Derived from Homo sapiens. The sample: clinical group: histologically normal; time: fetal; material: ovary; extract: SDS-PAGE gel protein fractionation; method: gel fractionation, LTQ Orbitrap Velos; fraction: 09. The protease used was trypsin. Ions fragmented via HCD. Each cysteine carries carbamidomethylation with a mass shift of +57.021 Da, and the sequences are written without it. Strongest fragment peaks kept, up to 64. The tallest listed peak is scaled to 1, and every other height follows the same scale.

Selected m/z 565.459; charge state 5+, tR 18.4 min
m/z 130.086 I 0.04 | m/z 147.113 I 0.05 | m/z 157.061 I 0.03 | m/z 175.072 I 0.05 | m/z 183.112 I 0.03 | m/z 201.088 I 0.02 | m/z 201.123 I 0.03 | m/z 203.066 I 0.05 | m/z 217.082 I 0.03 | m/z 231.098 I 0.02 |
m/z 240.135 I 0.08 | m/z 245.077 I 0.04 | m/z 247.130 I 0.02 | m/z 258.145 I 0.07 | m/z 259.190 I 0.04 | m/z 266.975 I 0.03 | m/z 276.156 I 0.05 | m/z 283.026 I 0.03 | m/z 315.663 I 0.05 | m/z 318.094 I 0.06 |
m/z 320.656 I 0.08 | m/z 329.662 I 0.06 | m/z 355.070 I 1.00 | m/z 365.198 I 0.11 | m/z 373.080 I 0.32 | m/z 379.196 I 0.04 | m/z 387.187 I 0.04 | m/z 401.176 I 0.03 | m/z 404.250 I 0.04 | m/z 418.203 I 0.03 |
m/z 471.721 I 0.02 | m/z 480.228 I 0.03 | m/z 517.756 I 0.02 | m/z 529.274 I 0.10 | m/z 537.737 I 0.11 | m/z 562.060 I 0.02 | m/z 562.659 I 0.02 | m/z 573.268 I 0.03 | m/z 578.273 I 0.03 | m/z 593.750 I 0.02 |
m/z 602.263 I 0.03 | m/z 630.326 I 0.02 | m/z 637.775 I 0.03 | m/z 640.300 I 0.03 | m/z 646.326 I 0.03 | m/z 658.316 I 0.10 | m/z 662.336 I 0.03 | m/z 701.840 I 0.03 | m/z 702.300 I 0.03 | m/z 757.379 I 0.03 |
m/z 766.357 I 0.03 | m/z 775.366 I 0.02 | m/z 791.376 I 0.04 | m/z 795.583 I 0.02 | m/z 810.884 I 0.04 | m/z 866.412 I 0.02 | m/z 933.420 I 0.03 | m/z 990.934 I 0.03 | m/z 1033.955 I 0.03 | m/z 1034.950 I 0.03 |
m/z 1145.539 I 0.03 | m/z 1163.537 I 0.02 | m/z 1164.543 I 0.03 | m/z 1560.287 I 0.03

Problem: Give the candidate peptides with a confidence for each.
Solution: ERDKEVSDDEAEEKEDKEEEKEK [99%]

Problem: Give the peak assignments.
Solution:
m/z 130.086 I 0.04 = y1-NH3 | m/z 147.113 I 0.05 = y1 | m/z 157.061 I 0.03 = unassigned | m/z 175.072 I 0.05 = unassigned | m/z 183.112 I 0.03 = unassigned | m/z 201.088 I 0.02 = unassigned | m/z 201.123 I 0.03 = unassigned | m/z 203.066 I 0.05 = unassigned | m/z 217.082 I 0.03 = unassigned | m/z 231.098 I 0.02 = unassigned |
m/z 240.135 I 0.08 = unassigned | m/z 245.077 I 0.04 = unassigned | m/z 247.130 I 0.02 = unassigned | m/z 258.145 I 0.07 = y2-H2O | m/z 259.190 I 0.04 = unassigned | m/z 266.975 I 0.03 = unassigned | m/z 276.156 I 0.05 = y2 | m/z 283.026 I 0.03 = unassigned | m/z 315.663 I 0.05 = unassigned | m/z 318.094 I 0.06 = int SDD |
m/z 320.656 I 0.08 = b5-H2O++ | m/z 329.662 I 0.06 = b5++ | m/z 355.070 I 1.00 = unassigned | m/z 365.198 I 0.11 = unassigned | m/z 373.080 I 0.32 = unassigned | m/z 379.196 I 0.04 = b6++ | m/z 387.187 I 0.04 = y6-H2O++ | m/z 401.176 I 0.03 = b3 | m/z 404.250 I 0.04 = y3 | m/z 418.203 I 0.03 = unassigned |
m/z 471.721 I 0.02 = unassigned | m/z 480.228 I 0.03 = b8++ | m/z 517.756 I 0.02 = y8++ | m/z 529.274 I 0.10 = b4 | m/z 537.737 I 0.11 = b9++ | m/z 562.060 I 0.02 = precursor-NH3^5 | m/z 562.659 I 0.02 = unassigned | m/z 573.268 I 0.03 = y9-H2O++ | m/z 578.273 I 0.03 = unassigned | m/z 593.750 I 0.02 = b10-NH3++ |
m/z 602.263 I 0.03 = b10++ | m/z 630.326 I 0.02 = unassigned | m/z 637.775 I 0.03 = b11++ | m/z 640.300 I 0.03 = b5-H2O | m/z 646.326 I 0.03 = y10++ | m/z 658.316 I 0.10 = b5 | m/z 662.336 I 0.03 = y5 | m/z 701.840 I 0.03 = y11-H2O++ | m/z 702.300 I 0.03 = b12++ | m/z 757.379 I 0.03 = b6 |
m/z 766.357 I 0.03 = y12-H2O++ | m/z 775.366 I 0.02 = y12++ | m/z 791.376 I 0.04 = y6 | m/z 795.583 I 0.02 = unassigned | m/z 810.884 I 0.04 = y13++ | m/z 866.412 I 0.02 = unassigned | m/z 933.420 I 0.03 = unassigned | m/z 990.934 I 0.03 = unassigned | m/z 1033.955 I 0.03 = y17++ | m/z 1034.950 I 0.03 = unassigned |
m/z 1145.539 I 0.03 = y9-H2O | m/z 1163.537 I 0.02 = y9 | m/z 1164.543 I 0.03 = y9 isotope | m/z 1560.287 I 0.03 = unassigned

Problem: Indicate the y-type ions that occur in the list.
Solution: y1, y2, y3, y5, y6, y8, y9, y10, y12, y13 and y17.

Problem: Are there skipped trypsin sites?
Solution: Yes, 5; the enzyme did not cut after R2, K4, K14, K17 and K21.

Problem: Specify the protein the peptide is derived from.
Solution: Heat shock protein HSP 90-alpha (HSP90AA1, P07900), residues 225 to 247.

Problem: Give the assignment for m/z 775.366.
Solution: Ion: y12++. m/z: 775.366. Corresponds to the last 12 residues (EEKEDKEEEKEK), charge 2+.